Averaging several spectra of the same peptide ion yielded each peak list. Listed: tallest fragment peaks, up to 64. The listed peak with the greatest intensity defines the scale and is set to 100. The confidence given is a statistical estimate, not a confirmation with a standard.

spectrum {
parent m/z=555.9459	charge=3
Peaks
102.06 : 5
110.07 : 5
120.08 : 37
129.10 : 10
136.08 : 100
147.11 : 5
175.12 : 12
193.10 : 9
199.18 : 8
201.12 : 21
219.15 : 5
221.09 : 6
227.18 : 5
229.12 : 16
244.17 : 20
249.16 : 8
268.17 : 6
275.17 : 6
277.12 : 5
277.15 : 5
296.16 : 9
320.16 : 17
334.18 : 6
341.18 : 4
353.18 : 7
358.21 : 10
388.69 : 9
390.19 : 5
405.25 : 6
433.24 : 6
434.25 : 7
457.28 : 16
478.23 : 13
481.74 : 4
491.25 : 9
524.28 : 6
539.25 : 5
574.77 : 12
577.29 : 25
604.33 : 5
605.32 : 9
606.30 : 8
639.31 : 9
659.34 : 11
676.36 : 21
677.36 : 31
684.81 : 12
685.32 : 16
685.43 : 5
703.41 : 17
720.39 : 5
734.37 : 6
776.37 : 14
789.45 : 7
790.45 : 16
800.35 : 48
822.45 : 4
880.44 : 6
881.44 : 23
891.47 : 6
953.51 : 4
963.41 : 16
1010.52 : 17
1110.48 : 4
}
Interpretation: RLENGDDYFAVN[+28.0313]PK
Estimated probability: 98%
Modified residues: dimethylation on N12
Elemental formula: C74H112N20O24
Theoretical neutral mass: 1664.8158 Da
Share of listed intensity explained: 37%
Source protein: Glutathione S-transferase GstA (gstA, P0A9D2)
Protein's organism: Escherichia coli
Residues whose order the peaks leave open: R1-D6, A10-N12
Assignments: imm(E) = 102.06; imm(F) = 120.08; y1-18 = 129.10; imm(Y) = 136.08; y1 = 147.11; y2 = 244.17; y8^2 = 491.25; b6 = 685.32; y6 = 703.41; b7 = 800.35; b8 = 963.41; b9 = 1110.48

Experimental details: Sampled organism(s): Escherichia coli. MS2 fragmentation method: HCD.